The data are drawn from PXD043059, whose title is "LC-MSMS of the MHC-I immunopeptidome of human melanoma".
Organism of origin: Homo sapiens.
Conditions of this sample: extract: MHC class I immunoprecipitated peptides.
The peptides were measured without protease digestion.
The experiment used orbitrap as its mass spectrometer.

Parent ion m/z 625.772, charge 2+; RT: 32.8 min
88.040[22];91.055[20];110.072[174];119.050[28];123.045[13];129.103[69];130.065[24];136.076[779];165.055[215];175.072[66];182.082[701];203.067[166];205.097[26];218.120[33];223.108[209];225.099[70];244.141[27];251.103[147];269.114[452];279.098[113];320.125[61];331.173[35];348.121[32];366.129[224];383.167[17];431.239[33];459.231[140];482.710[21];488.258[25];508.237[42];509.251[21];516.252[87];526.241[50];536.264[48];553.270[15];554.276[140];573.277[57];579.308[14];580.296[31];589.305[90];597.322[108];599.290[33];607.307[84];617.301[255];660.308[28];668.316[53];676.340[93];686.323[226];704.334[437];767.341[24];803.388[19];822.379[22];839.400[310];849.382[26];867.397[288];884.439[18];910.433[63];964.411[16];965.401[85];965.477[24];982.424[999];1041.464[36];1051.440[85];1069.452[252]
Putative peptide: RSSQGTSYDSY - firm, 99%
PTMs: none | Calculated monoisotopic mass: 1249.5211 Da | Matched intensity: 77% | Source protein: Gem-associated protein 4 (GEMIN4, P57678) | Order not shown by the fragments: R1-S2
Fragment annotation: {"imm(D)": 88.040, "imm(Y)": 136.076, "internal-SS": 175.072, "y1": 182.082, "internal-DS": 203.067, "b2": 244.141, "y2-H2O": 251.103, "y2": 269.114, "internal-YD": 279.098, "b3": 331.173, "y3-H2O": 366.129, "a4": 431.239, "b4": 459.231, "b9-H2O++": 482.710, "a5": 488.258, "b5": 516.252, "a6": 589.305, "b6-H2O": 599.290, "b6": 617.301, "a7": 676.340, "b7-H2O": 686.323, "b7": 704.334, "a8": 839.400, "b8-H2O": 849.382, "b8": 867.397, "b9-H2O": 964.411, "b9-NH3": 965.401, "b9": 982.424, "a10": 1041.464, "b10-H2O": 1051.440, "b10": 1069.452}